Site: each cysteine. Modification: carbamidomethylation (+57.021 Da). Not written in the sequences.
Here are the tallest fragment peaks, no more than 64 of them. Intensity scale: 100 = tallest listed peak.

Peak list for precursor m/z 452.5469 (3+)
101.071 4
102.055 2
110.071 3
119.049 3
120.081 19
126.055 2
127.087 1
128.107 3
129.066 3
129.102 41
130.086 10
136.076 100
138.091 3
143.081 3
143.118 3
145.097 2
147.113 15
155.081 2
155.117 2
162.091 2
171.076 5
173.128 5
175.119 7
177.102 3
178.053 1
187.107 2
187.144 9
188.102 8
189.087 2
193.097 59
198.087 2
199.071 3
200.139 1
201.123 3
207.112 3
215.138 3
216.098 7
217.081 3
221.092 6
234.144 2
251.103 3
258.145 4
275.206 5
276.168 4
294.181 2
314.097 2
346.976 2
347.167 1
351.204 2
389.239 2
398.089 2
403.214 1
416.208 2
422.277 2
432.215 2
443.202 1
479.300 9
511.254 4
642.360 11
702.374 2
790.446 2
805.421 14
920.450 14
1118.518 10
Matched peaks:
ion	m/z
Y immonium	136.076
a2	193.097
y1-H2O	129.102
F immonium	120.081
y1	147.113
y7	920.450
y6	805.421
y5	642.360
y9-NH3	1118.518
y1-NH3	130.086
y4	479.300
int. NT-CO	188.102
int. NT	216.098
b2	221.092
y2	275.206
int. FK	276.168
y8^2+	511.254
int. TD-H2O	199.071
int. TD	217.081
int. NT-H2O	198.087
int. TD-CO	189.087
y3	422.277
y6^2+	403.214
Candidate: GYNTDYYGFKK, 99%
Modifications: none; Bonds covered: 9 of 10; From protein: Shikimate dehydrogenase (SAMN05444388_105337, A0A1M5PDT7); Protein's organism: Flavobacterium johnsoniae; Measured neutral mass: 1354.619 Da

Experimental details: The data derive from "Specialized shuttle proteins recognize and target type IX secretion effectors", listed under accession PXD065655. The material is from Flavobacterium johnsoniae. Cells cross-linked with DSSO, lysed in DDM, anti-GFP agarose pull-down, short SDS-PAGE stacking, in-gel trypsin digest; nanoLC C18 50 cm, Q Exactive Plus, data-dependent top-10 HCD, label-free quantification. Conditions of this sample: strain: CJ1827 (streptomycin-resistant derivative of ATCC 17061); material: cell lysate; medium: Casitone Yeast Extract (CYE); extract: anti-GFP co-immunoprecipitation after DSSO cross-linking. Cleaved with trypsin. Data acquired on Q Exactive Plus. The peak lists were processed by MaxQuant, which moves fragments of known charge to their 1+ m/z.